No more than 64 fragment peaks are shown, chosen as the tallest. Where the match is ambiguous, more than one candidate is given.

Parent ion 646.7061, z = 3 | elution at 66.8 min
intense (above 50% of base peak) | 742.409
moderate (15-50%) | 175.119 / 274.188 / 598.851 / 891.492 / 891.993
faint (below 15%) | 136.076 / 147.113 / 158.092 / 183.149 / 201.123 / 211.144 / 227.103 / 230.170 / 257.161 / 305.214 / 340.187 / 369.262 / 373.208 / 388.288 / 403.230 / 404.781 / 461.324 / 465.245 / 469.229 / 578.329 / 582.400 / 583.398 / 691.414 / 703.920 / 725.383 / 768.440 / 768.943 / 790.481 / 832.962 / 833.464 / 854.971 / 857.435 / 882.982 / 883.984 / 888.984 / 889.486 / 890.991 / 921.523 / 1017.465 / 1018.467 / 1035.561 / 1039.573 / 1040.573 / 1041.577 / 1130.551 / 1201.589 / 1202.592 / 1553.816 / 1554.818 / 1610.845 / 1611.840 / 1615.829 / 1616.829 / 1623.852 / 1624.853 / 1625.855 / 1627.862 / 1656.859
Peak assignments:
m/z 175.119: y1
m/z 274.188: y2
m/z 403.230: y3
m/z 742.409: y6
m/z 857.435: y7
m/z 1017.465: y8
m/z 1130.551: y9
m/z 1201.589: y10
m/z 369.262: b1(2+)
m/z 404.781: b2(2+)
m/z 461.324: b3(2+)
m/z 598.851: b5(2+)
m/z 703.920: b7(2+)
m/z 768.440: b8(2+)
m/z 832.962: b9(2+)
m/z 158.092: y1-NH3
m/z 257.161: y2-NH3
m/z 725.383: y6-NH3
m/z 183.149: int. PL-CO
m/z 211.144: int. PL
m/z 340.187: int. PLE
m/z 469.229: int. PLEE
m/z 305.214: cleaved tag
m/z 768.943: b8(2+) 13C
m/z 833.464: b9(2+) 13C
m/z 1018.467: y8 13C
m/z 1202.592: y10 13C
Rank 1: [TMTpro]-K[TMTpro]ALC[Carbamidomethyl]DPLEEVR [high, 99%]
Mods: a TMTpro tag on the N-terminus, a TMTpro tag on K1 and carbamidomethylation on C4
Elemental formula: C72[13C]14H146N18[15N]4O25S
Calculated mass: 1937.0901 Da
Error: +3.3 ppm
Backbone bonds with an ion: 9 of 10
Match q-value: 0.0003
Neutral mass: 1937.096 Da

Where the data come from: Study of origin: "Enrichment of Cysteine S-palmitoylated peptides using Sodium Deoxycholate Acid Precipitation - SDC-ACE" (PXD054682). Species in the dataset: Acyrthosiphon pisum and Mus musculus. The study introduces SDC-ACE, an enrichment method for S-palmitoylated peptides based on their co-precipitation with sodium deoxycholate under acidic conditions. It is applied to mouse brain, to six mouse tissues compared by TMTpro labelling, and to brains of diabetic db/db mice versus wild type. Recorded for this sample: material: tissue membrane protein fraction (pooled TMT mix of six tissues); tmt channels: kidney, heart, brain, liver, brown adipose tissue, white adipose tissue (2 replicates each), tissue mixture; extract: SDC-ACE enriched de-palmitoylated peptides; method: TMTpro labelling, high pH RP fractionation, Orbitrap Exploris 480, HCD; fraction: high pH fraction 05. Digestion protease: trypsin. Fragmentation | HCD.